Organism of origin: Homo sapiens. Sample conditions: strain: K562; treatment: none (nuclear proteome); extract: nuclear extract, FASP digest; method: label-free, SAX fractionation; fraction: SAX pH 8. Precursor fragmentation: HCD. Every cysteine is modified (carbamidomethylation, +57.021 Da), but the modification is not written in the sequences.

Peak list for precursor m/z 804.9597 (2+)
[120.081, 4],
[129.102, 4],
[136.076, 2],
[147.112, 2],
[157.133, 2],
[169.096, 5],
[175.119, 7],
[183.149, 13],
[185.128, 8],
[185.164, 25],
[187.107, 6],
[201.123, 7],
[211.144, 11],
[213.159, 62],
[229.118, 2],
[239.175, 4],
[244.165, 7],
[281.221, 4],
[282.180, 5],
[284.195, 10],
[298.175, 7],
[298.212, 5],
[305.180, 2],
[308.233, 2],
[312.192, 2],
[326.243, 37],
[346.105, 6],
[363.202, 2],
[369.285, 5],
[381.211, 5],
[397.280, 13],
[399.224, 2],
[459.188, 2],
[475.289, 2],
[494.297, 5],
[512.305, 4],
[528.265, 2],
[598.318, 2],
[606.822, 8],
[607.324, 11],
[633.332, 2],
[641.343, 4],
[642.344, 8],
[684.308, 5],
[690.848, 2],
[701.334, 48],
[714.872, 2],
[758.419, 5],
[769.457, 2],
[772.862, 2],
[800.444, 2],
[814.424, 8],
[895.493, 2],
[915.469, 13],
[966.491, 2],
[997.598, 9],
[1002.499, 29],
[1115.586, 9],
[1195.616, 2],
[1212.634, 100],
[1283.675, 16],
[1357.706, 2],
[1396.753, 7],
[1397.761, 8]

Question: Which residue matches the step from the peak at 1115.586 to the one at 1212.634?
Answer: The gap amounts to 97.048; the matching residue is proline (P) at residue mass 97.053.

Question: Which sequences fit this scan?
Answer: LVIAPLSTIPNWER (confidence 99%)

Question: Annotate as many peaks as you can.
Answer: y10 = 1212.634, b2 = 213.159, y5 = 701.334, b3 = 326.243, y8 = 1002.499, a2 = 185.164, y11 = 1283.675, y7 = 915.469, int(PL-CO) = 183.149, b4 = 397.280, y10(2+) isotope = 607.324, int(PL) = 211.144, int(VIA) = 284.195, y9 = 1115.586, y10(2+) = 606.822, int(IA) = 185.128, y12 isotope = 1397.761, y11(2+) = 642.344, y6 = 814.424, int(PLS) = 298.175, y1 = 175.119, int(LS) = 201.123, y12 = 1396.753, y5-NH3 = 684.308, int(AP) = 169.096, a4 = 369.285, int(IAP) = 282.180, int(PLSTI) = 512.305, int(TIP) = 312.192, int(PLST) = 399.224, b3-H2O = 308.233, y10-NH3 = 1195.616, int(IA-CO) = 157.133, y11-H2O(2+) = 633.332